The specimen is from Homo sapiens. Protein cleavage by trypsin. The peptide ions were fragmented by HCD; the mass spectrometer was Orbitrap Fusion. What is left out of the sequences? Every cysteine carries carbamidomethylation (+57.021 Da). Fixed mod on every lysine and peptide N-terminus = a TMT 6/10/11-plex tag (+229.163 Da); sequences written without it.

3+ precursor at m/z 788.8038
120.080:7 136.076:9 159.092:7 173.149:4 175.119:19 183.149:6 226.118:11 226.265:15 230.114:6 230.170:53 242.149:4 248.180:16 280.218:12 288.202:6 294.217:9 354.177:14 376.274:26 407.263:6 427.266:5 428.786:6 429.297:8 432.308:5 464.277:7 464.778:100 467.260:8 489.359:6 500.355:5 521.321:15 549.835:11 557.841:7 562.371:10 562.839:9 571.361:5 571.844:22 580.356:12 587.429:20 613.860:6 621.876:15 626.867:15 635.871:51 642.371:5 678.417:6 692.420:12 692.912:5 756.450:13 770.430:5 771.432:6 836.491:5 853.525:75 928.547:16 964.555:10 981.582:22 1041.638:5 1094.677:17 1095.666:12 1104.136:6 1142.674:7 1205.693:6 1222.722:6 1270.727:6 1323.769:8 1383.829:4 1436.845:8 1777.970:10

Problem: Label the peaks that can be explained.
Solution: {"175.119": "y1 +R", "288.202": "y2 +L", "500.355": "y4 +LV", "853.525": "y7 +PQQ", "427.266": "y7^2", "981.582": "y8 +Q", "1094.677": "y9 +I", "1222.722": "y10 +Q", "1323.769": "y11 +T", "1436.845": "y12 +I", "1777.970": "y15 +PED", "587.429": "b1 +K", "294.217": "b1^2", "407.263": "b3^2 +PE", "928.547": "b4 +D", "464.778": "b4^2", "1041.638": "b5 +I", "521.321": "b5^2", "1142.674": "b6 +T", "571.844": "b6^2", "1270.727": "b7 +Q", "635.871": "b7^2", "1383.829": "b8 +I", "692.420": "b8^2", "756.450": "b9^2 +Q", "1095.666": "b15^2", "836.491": "y7-NH3", "964.555": "y8-NH3", "1205.693": "y10-NH3", "562.839": "b6-H2O^2", "626.867": "b7-H2O^2", "226.118": "internal QP", "230.114": "internal TQ", "242.149": "internal QI", "354.177": "internal QPQ", "467.260": "internal QIQP", "230.170": "cleaved tag"}

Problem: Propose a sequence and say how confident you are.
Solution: KPEDITQIQPQQLVLR (secure)

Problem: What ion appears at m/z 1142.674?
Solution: m/z: 1142.674 | Ion: b6 | Description: the first 6 residues (KPEDIT), charge 1+

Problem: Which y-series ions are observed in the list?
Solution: y1, y2, y4, y7, y8, y9, y10, y11, y12 and y15.